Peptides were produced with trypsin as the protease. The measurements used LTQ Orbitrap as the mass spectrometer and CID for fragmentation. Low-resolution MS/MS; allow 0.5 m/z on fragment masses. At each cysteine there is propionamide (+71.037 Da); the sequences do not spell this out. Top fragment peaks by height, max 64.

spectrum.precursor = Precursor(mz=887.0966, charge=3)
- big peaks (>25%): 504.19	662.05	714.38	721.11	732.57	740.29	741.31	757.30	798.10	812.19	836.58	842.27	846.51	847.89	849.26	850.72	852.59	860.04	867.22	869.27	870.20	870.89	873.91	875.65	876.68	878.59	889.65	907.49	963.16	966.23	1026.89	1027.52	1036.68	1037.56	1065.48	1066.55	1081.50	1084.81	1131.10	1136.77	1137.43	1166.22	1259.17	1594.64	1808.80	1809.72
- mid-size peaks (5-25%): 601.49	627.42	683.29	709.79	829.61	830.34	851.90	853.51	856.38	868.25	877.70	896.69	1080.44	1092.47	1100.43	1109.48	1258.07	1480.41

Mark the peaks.
601.49 y5
966.23 y8 +DSY
1065.48 y9 +V
812.19 y15^2
870.20 y16^2 +D
963.16 y18^2 +AD
1026.89 y19^2 +K
1084.81 y20^2 +D
1166.22 y21^2 +Y
1137.43 b11
741.31 b15^2
1594.64 b16 +L
798.10 b16^2
1808.80 b18 +VD
732.57 b15-H2O^2
1109.48 a11
1809.72 b18 iso1

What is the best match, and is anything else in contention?
DGGVYDKADDTSGEALVDSYLVKNK 99%

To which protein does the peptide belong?
Aldehyde ferredoxin oxidoreductase (CPZ25_002030, A0A4P9C438), residues 262 to 286.

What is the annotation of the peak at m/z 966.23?
The peak at m/z 966.23 comes from y8, that is, the last 8 residues (DSYLVKNK), charge 1+.

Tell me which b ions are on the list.
b11, b15, b16 and b18.

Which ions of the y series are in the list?
y5, y8, y9, y15, y16, y18, y19, y20 and y21.